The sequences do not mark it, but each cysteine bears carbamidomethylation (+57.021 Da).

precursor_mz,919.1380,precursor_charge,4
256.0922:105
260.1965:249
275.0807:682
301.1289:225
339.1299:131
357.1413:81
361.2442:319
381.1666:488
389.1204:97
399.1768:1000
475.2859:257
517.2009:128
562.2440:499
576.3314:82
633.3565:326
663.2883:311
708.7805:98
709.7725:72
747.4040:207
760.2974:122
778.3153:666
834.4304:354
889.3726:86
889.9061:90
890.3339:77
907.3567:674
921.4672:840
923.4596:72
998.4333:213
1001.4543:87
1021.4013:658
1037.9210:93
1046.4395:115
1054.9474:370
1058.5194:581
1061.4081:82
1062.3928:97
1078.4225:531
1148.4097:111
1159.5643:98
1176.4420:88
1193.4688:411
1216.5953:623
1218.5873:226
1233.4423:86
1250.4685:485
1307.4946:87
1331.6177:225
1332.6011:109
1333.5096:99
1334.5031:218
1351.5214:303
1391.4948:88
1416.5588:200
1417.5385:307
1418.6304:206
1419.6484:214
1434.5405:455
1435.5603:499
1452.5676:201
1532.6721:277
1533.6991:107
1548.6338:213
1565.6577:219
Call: NFHYTDENGNGTTINCGGSTNSDGTHSSNGTNTLK picked at isotope +1 (90%)
PTMs: only the fixed ones | Molecular formula: C146H222N48O62S | Calculated mass: 3671.5415 Da | Explained intensity: 64% | Bond coverage: 20 of 34
Assigned peaks:
y2: 260.1965
internal NC: 275.0807
internal HY: 301.1289
y3: 361.2442
b3-18: 381.1666
internal NCGG: 389.1204
b3: 399.1768
y4: 475.2859
internal HYTD: 517.2009
b4: 562.2440
y5: 576.3314
y6: 633.3565
b5: 663.2883
y7: 747.4040
b6-18: 760.2974
b6: 778.3153
y8: 834.4304
b7-17: 890.3339
b7: 907.3567
y9: 921.4672
b8: 1021.4013
y21-17^2: 1046.4395
y21^2: 1054.9474
y10: 1058.5194
b9: 1078.4225
y11: 1159.5643
y12: 1216.5953
y13: 1331.6177
b12-17: 1333.5096
b12-17+i: 1334.5031

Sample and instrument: Sample details: organism: Helicobacter pylori. Cleavage enzyme: trypsin.